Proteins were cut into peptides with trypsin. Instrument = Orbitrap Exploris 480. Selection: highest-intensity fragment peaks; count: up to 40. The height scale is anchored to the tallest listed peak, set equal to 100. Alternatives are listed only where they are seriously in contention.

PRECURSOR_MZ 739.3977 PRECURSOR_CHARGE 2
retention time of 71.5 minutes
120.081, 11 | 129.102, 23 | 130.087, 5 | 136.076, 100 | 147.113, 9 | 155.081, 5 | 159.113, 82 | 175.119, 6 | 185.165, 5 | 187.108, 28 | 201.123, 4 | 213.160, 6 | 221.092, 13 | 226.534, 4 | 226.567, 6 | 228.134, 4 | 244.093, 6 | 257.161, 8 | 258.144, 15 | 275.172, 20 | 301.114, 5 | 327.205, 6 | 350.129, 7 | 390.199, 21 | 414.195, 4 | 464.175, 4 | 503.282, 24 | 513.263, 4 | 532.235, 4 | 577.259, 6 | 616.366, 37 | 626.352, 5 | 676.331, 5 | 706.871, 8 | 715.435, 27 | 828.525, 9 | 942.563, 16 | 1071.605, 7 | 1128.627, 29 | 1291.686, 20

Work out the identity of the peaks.
- 147.113: y1 +K
- 275.172: y2 +Q
- 390.199: y3 +D
- 503.282: y4 +L
- 616.366: y5 +L
- 715.435: y6 +V
- 828.525: y7 +L
- 942.563: y8 +N
- 1071.605: y9 +E
- 1128.627: y10 +G
- 1291.686: y11 +Y
- 187.108: b2 +SV
- 129.102: y1-H2O
- 130.087: y1-NH3
- 257.161: y2-H2O
- 258.144: y2-NH3
- 159.113: a2
- 185.165: internal-LV-CO
- 213.160: internal-LV
- 221.092: internal-YG
- 228.134: internal-NL
- 244.093: internal-EN
- 301.114: internal-GEN
- 327.205: internal-NLV
- 414.195: internal-GENL
- 464.175: internal-YGEN
- 136.076: immonium Y

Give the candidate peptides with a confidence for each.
{"SVYGENLVLLDQK": "secure, 99%"}